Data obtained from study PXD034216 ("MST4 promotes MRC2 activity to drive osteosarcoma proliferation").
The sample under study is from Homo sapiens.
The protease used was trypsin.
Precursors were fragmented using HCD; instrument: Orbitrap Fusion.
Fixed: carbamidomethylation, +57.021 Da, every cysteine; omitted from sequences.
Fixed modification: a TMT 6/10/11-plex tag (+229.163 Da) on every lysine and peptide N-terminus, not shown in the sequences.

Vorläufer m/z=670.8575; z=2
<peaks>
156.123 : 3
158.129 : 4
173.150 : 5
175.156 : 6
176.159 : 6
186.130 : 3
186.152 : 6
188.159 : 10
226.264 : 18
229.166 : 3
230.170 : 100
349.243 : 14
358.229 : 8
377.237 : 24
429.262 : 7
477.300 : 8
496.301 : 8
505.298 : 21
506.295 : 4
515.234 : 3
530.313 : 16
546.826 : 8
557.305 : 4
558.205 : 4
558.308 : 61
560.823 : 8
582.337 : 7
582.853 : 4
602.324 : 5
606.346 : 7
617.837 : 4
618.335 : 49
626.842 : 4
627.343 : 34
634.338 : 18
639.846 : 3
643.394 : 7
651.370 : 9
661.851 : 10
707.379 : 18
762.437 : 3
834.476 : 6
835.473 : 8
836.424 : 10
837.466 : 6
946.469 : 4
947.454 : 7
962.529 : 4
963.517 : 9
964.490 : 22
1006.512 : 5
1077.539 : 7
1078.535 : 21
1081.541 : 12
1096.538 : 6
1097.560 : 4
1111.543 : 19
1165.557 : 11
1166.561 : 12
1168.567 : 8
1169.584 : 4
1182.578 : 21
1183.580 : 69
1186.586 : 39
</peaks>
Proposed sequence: FQEKEDS
Assignment confidence: 95%
Lower-ranked matches: none
Modifications: only the fixed ones
Elemental formula: C53[13C]8H95N11[15N]2O20
Cleavages seen: 6 of 6
Organism: Homo sapiens
Precursor neutral mass: 1339.700 Da
Assigned peaks: [(230.170, "intact tag"), (349.243, "a1"), (377.237, "b1"), (477.300, "a2"), (496.301, "b4(2+)"), (505.298, "b2"), (560.823, "b5(2+)"), (606.346, "a3"), (618.335, "b6(2+)"), (634.338, "b3"), (661.851, "p-H2O(2+)"), (707.379, "y4"), (836.424, "y5"), (946.469, "y6-H2O"), (947.454, "y6-NH3")]